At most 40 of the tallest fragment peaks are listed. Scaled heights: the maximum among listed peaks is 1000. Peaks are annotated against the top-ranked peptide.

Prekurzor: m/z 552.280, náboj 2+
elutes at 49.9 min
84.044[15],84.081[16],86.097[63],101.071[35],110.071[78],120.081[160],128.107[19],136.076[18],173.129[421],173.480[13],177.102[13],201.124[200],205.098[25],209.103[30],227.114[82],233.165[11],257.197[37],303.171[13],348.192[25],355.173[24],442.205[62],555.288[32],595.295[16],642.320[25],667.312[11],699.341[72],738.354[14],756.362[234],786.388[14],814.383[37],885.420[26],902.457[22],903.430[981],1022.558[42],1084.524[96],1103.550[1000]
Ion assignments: {"1103.550": "prec", "903.430": "y10", "173.129": "a2", "756.362": "y9", "201.124": "b2", "120.081": "imm F", "227.114": "y2", "110.071": "imm H", "699.341": "y8", "86.097": "imm L/I", "442.205": "y5", "555.288": "y6", "209.103": "y2-H2O", "885.420": "y10-H2O", "642.320": "y7", "205.098": "int. FG", "348.192": "b3", "355.173": "y4", "738.354": "y9-H2O", "177.102": "int. FG-CO"}
Peptide candidates:
* TVFGGSLSGAHA - 0.99
Modified residues: none
Theoretical neutral mass: 1102.5407 Da
Backbone bonds with an ion: 8 of 11
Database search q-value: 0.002
Protein's organism: Homo sapiens
Measured neutral mass: 1102.545 Da

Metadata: The biological material was derived from Homo sapiens. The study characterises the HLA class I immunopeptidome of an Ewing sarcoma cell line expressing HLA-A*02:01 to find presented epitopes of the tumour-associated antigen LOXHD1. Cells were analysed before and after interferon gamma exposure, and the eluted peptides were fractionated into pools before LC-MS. The sample: run type: fraction series; strain: SK-N-MC expressing HLA-A*02:01; material: cells; health: Ewing sarcoma; treatment: untreated; extract: HLA class I peptides (bb7.2 immunoprecipitation); fraction: 7. Enzyme field: none; sample not digested. The spectra were recorded on Orbitrap Fusion.